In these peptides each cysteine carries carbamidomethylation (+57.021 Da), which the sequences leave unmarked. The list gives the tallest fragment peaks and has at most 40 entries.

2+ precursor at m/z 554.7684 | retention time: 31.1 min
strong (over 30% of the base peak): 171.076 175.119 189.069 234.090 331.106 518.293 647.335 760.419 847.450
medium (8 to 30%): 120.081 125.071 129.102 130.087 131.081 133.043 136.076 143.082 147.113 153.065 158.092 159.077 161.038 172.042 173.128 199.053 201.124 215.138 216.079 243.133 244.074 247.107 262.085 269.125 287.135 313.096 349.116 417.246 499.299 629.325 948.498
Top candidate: CTSIETLER
Match confidence: 0.99
Modifications: only the fixed ones; Calculated mass: 1107.5230 Da; Matched intensity: 63%; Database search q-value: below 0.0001; Species: Proteus mirabilis; Precursor neutral mass: 1107.522 Da; Residues whose order the peaks leave open: L7-E8
Fragment ions:
133.043  a1
158.092  y1-NH3
173.128  SI-CO internal
175.119  y1
201.124  SI internal
215.138  TL internal
234.090  a2
243.133  IE internal
244.074  b2-H2O
262.085  b2
287.135  y2-NH3
331.106  b3-H2O
349.116  b3
417.246  y3
518.293  y4
629.325  y5-H2O
647.335  y5
760.419  y6
847.450  y7
948.498  y8

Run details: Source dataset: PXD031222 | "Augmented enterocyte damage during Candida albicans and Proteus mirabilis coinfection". Species listed for the study: Candida albicans and Proteus mirabilis HI4320. Conditions of this sample: strain: HI4320; medium: KBM cell culture medium; treatment: none (unconditioned medium); time: 5 h. The sample was digested using trypsin. Tandem mass spectra were obtained on Q Exactive HF.